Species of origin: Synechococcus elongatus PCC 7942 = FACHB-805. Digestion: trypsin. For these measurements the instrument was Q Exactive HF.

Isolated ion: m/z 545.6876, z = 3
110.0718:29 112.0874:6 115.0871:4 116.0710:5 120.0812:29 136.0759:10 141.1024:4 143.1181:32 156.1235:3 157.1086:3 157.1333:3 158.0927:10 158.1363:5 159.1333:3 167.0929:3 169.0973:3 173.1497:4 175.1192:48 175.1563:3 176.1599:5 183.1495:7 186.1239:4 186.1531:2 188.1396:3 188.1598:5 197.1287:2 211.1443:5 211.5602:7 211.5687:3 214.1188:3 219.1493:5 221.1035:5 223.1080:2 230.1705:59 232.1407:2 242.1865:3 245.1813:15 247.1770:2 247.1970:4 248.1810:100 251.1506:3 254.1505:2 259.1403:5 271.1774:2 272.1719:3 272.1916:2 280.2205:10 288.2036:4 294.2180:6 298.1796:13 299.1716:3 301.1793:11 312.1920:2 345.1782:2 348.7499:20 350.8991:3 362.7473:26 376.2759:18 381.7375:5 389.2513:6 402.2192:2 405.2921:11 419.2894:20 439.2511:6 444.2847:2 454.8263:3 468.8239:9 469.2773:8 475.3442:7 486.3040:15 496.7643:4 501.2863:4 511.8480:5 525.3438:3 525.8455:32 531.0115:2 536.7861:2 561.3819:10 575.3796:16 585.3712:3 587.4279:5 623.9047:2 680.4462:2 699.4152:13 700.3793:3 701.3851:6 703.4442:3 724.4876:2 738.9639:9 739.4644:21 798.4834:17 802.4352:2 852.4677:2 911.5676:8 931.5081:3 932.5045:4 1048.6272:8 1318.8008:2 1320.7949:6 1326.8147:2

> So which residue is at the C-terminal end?
The residue is arginine (R).

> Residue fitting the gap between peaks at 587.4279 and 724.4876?
The gap amounts to 137.0597; the matching residue is histidine (H) at residue mass 137.0589.

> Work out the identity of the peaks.
110.0718 (imm H) | 112.0874 (imm R-NH3) | 157.1086 (y1-H2O) | 158.0927 (y1-NH3) | 175.1192 (y1) | 186.1239 (y3-H2O++) | 230.1705 (cleaved tag) | 259.1403 (y2-NH3) | 294.2180 (b1++) | 312.1920 (internal PLT) | 362.7473 (b2++) | 389.2513 (y3) | 419.2894 (b3++) | 468.8239 (b4++) | 469.2773 (y4-NH3) | 486.3040 (y4) | 525.8455 (b5++) | 575.3796 (b6++) | 585.3712 (y5) | 587.4279 (b1) | 623.9047 (b7++) | 680.4462 (b8++) | 699.4152 (y6) | 724.4876 (b2) | 798.4834 (y7) | 911.5676 (y8) | 1048.6272 (y9)

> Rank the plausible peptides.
{"(tmt)-K(tmt)HLVNVPLTR": 0.99}

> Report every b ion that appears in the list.
b1, b2, b3, b4, b5, b6, b7 and b8.